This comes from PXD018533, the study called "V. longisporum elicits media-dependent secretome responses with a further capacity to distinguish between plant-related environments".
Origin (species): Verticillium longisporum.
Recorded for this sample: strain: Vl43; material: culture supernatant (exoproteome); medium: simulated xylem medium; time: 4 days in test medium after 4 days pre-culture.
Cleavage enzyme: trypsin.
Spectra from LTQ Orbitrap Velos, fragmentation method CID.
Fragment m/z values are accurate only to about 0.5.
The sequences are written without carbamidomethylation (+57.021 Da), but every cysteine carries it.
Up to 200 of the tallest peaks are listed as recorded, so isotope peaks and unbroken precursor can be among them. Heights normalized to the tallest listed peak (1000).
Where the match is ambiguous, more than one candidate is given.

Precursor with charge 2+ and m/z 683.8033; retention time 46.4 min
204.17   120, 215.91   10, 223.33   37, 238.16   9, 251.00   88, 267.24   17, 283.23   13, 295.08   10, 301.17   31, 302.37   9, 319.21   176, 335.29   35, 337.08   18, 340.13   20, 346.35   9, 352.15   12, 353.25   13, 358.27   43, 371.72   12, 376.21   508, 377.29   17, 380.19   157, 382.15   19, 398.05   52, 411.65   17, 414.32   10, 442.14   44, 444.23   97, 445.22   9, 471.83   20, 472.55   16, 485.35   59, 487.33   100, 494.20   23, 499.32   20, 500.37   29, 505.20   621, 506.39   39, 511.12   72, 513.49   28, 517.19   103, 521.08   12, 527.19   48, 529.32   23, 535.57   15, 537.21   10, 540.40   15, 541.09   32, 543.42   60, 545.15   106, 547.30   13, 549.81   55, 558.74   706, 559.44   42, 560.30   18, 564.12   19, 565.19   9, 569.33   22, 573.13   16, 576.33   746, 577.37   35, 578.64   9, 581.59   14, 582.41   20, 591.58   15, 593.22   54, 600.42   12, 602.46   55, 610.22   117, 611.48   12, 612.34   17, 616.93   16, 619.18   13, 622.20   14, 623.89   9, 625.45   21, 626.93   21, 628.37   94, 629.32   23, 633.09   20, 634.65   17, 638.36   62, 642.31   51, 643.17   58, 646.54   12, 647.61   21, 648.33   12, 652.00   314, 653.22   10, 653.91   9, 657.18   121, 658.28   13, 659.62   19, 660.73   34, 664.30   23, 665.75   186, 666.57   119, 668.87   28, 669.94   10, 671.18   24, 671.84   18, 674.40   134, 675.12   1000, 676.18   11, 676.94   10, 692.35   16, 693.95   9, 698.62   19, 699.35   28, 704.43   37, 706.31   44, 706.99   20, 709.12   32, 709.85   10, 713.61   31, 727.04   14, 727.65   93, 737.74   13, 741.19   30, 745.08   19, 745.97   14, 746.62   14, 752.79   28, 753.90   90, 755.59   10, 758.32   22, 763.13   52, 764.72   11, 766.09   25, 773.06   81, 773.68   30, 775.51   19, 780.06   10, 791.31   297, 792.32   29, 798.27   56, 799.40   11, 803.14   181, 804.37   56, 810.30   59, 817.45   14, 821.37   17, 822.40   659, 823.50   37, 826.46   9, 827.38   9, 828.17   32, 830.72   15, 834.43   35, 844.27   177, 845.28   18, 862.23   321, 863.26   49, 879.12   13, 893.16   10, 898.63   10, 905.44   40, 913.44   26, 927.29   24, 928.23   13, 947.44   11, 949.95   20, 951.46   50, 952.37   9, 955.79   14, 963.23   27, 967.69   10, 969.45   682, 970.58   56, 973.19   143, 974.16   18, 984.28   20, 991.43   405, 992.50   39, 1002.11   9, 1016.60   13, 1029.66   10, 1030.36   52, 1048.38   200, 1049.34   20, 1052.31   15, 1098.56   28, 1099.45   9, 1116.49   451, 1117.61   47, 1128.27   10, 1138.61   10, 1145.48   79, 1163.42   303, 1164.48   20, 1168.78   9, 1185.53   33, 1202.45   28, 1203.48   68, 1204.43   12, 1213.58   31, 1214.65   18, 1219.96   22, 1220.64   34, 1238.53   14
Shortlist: {"YSFFM(+15.99)VAEGN(+0.98)GK": "firm, 99%"}
Modified residues: oxidation on M5 and deamidation on N10; Elemental formula: C62H87N13O20S; Theoretical neutral mass: 1365.5911 Da; Precursor mass error: +0.7 ppm; Explained intensity: 59%; Bond coverage: 8 of 11; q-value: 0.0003
Ions assigned:
675.12 prec-H2O(2+)
576.33 y6
558.74 y10(2+)
969.45 y9
822.40 y8
505.20 y5
376.21 y4
1116.49 y10
991.43 b8
1163.42 b10
791.31 b6
1048.38 b9
319.21 y3
380.19 b3-H2O
204.17 y2
545.15 b4
517.19 a4
251.00 b2
1145.48 b10-H2O
970.58 y9 13C
1030.36 b9-H2O
951.46 y9-H2O
527.19 b4-H2O
1117.61 y10 13C
506.39 y5 13C
992.50 b8 13C
823.50 y8 13C
834.43 a7
577.37 y6 13C
1185.53 y11-H2O
301.17 y3-H2O
792.32 b6 13C
1098.56 y10-H2O
1202.45 b11-H2O
664.30 a5
1049.34 b9 13C
1164.48 b10 13C
377.29 y4 13C